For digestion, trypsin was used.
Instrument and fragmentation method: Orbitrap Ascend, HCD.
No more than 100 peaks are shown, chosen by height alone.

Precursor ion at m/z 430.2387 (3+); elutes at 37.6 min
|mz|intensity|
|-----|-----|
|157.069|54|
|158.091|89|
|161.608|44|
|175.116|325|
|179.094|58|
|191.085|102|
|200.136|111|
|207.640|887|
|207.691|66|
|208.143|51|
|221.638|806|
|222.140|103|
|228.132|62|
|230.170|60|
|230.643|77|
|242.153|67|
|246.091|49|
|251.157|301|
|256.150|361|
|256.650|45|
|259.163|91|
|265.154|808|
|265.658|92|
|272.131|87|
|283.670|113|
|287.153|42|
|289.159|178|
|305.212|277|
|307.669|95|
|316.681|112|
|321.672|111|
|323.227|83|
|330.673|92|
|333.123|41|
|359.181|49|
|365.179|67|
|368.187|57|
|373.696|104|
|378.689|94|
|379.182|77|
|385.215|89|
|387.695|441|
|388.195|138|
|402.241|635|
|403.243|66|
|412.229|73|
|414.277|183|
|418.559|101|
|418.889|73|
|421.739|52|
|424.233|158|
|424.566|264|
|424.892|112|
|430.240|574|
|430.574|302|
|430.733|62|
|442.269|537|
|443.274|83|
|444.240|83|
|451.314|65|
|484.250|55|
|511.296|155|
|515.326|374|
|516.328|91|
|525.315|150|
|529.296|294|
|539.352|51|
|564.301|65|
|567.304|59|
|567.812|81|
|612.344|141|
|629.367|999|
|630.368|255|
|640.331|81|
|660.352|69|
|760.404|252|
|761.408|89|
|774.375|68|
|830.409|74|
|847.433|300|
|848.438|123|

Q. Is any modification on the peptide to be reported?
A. Yes. Modification entry: a TMTpro tag on the N-terminus.

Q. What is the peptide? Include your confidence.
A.
* (+304.21)-HSMNILNR, confident

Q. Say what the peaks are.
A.
| m/z | ion |
|---|---|
| 175.116 | y1 |
| 289.159 | y2 |
| 402.241 | y3 |
| 515.326 | y4 |
| 629.367 | y5 |
| 760.404 | y6 |
| 847.433 | y7 |
| 442.269 | b1 |
| 221.638 | b1²⁺ |
| 529.296 | b2 |
| 265.154 | b2²⁺ |
| 330.673 | b3²⁺ |
| 774.375 | b4 |
| 387.695 | b4²⁺ |
| 444.240 | b5²⁺ |
| 158.091 | y1-NH3 |
| 272.131 | y2-NH3 |
| 385.215 | y3-NH3 |
| 612.344 | y5-NH3 |
| 830.409 | y7-NH3 |
| 511.296 | b2-H2O |
| 256.150 | b2-H2O²⁺ |
| 321.672 | b3-H2O²⁺ |
| 378.689 | b4-H2O²⁺ |
| 379.182 | b4-NH3²⁺ |
| 414.277 | a1 |
| 424.233 | parent-H2O³⁺ |
| 424.566 | parent-NH3³⁺ |
| 430.240 | parent³⁺ |
| 200.136 | internal NI-CO |
| 228.132 | internal NI |
| 305.212 | cleaved tag |
| 222.140 | b1²⁺+i |
| 256.650 | b2-H2O²⁺+i |
| 265.658 | b2²⁺+i |
| 388.195 | b4²⁺+i |
| 403.243 | y3+i |
| 430.574 | parent³⁺+i |
| 443.274 | b1+i |
| 516.328 | y4+i |
| 630.368 | y5+i |
| 761.408 | y6+i |
| 848.438 | y7+i |

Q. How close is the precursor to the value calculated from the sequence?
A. With a calculated m/z of 430.2420, the error comes to -7.7 ppm.

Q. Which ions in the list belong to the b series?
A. b1, b2, b3, b4 and b5.

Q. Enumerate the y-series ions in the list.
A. y1, y2, y3, y4, y5, y6 and y7.

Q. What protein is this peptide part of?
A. ATP-dependent RNA helicase DDX19A (DDX19A, Q9NUU7, Homo sapiens), residues 446 to 453; it is shared, with other genes numbering 3.